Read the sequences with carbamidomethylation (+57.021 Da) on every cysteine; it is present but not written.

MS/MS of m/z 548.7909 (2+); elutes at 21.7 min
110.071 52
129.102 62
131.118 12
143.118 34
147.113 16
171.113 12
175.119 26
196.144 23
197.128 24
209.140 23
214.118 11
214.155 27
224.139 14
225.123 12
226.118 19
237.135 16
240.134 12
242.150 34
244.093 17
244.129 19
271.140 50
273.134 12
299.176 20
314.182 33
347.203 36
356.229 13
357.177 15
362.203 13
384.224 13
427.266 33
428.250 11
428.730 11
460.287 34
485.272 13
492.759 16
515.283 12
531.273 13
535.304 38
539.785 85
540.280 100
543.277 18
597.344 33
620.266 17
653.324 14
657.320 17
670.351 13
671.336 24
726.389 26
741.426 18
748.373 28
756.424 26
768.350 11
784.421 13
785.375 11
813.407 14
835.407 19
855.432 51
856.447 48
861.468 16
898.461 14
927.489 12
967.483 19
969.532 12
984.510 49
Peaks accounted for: 175.119 = y1, 347.203 = y3, 460.287 = y4, 597.344 = y5, 299.176 = y5++, 726.389 = y6, 855.432 = y7, 242.150 = b2, 224.139 = b2-H2O, 225.123 = b2-NH3, 620.266 = b5-NH3, 214.155 = a2, 539.785 = precursor-H2O++, 540.280 = precursor-NH3++, 110.071 = imm H
Proposed peptides:
#1 QLEEHLATR	99%
Intensity explained: 36%; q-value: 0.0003; Protein: Elongation factor 1 beta delta chain (A0A0F7SY57); Order not shown by the fragments: Q1-L2, A7-T8

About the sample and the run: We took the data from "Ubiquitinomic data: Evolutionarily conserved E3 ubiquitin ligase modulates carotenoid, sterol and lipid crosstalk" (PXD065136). The sample analysed here came from Phaffia rhodozyma. Recorded for this sample: strain: CBS 6938; material: cells; time: 12 h culture; extract: K-ε-GG ubiquitin remnant peptide enrichment. Proteolysis: trypsin. Run on Q Exactive HF-X, fragmented with HCD.